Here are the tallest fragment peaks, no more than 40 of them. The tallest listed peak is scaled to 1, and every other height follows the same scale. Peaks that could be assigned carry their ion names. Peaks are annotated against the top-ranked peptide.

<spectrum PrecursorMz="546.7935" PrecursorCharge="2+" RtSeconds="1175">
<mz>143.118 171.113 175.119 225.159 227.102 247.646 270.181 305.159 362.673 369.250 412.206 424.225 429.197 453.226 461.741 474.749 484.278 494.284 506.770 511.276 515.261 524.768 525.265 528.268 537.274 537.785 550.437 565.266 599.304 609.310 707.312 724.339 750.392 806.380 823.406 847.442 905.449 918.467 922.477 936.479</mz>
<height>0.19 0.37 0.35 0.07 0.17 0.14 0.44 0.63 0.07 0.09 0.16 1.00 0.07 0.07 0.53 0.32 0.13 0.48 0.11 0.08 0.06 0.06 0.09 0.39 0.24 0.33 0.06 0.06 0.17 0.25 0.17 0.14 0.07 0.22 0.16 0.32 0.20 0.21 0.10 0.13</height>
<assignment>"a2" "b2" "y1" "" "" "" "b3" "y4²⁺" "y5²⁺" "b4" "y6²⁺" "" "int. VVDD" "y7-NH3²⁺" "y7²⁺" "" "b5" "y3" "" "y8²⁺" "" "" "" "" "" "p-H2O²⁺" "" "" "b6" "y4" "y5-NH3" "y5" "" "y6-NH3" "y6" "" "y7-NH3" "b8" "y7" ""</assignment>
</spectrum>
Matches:
- AVVVDDYRR | 0.99
Formula: C47H77N15O15
Calculated mass: 1091.5724 Da
Error: +0.1 ppm
Backbone bonds with an ion: 7 of 8
Measured neutral mass: 1091.572 Da

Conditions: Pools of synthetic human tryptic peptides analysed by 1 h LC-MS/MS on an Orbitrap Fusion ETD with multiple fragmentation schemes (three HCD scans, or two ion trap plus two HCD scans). Sample details: run type: standard. The peptide ions were fragmented by HCD. Material: synthetic peptides.